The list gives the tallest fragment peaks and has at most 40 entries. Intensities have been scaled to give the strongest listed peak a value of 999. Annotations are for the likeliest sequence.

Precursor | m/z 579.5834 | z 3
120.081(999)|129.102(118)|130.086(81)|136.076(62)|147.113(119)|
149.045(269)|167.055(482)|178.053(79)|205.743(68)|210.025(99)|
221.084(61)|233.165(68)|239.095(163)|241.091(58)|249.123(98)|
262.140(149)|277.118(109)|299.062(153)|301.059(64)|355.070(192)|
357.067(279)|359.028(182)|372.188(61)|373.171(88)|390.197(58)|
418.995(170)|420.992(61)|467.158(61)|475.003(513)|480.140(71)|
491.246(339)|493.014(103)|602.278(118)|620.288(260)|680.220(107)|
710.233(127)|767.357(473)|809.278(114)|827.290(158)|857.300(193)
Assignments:
  147.113 y1 +K
  262.140 y2 +D
  390.197 y3 +Q
  491.246 y4 +T
  620.288 y5 +E
  767.357 y6 +F
  710.233 b7
  857.300 b8 +F
  129.102 y1-H2O
  130.086 y1-NH3
  372.188 y3-H2O
  373.171 y3-NH3
  602.278 y5-H2O
  249.123 int(FE-CO)
  277.118 int(FE)
  120.081 Imm-F
Likeliest peptide: AANSLEAFIFETQDK + an iron(III) ion in place of three protons (+52.911 Da) (site open) - strong
Taxon: Homo sapiens
Neutral mass: 1735.728 Da

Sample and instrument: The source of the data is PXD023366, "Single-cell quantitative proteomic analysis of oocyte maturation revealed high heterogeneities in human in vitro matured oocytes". The biological source of the sample is Homo sapiens. The sample: material: oocyte (single cell); time: metaphase II; treatment: in vitro maturation. Proteins were proteolysed with trypsin. Fragmentation: HCD; instrument: Q Exactive HF.